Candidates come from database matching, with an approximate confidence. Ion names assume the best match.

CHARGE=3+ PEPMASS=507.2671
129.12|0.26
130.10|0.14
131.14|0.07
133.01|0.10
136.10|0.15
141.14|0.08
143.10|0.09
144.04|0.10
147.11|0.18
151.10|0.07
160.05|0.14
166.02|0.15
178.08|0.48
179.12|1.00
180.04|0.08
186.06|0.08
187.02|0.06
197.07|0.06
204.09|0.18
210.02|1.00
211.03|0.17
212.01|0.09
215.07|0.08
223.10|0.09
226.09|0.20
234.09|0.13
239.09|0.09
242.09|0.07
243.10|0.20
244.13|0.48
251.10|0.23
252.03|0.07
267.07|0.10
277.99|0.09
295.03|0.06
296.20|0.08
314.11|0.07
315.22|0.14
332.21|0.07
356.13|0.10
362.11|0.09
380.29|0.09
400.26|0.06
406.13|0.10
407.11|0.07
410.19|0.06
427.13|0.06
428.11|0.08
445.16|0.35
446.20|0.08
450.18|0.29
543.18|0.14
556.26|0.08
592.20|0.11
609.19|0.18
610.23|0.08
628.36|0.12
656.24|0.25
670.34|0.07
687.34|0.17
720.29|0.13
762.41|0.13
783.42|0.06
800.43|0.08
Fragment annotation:
mz,ion
147.11,y_1+
204.09,y_2+
332.21,y_3+
800.43,y_7+
243.10,b_2+
592.20,b_5+
720.29,b_6+
314.11,y_3-H2O+
556.26,y_5-NH3+
670.34,y_6-NH3+
783.42,y_7-NH3+
226.09,b_2-NH3+
428.11,b_4-NH3+
215.07,a_2+
223.10,b_4++ or y_4++
445.16,b_4+ or y_4+
687.34,y_6+ or b_12++
Best match: [+57.0215]-KGSDFQLNQLQGK
How sure: 75%
Could also be: K[+57.0215]GSDFQLNQLQGK [5%]
Positional isomers that this scan does not fully resolve.
Precursor neutral mass: 1518.779 Da

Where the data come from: Cleaved with trypsin. Fragmentation by HCD. MS2 resolution: low (0.5 m/z tolerance).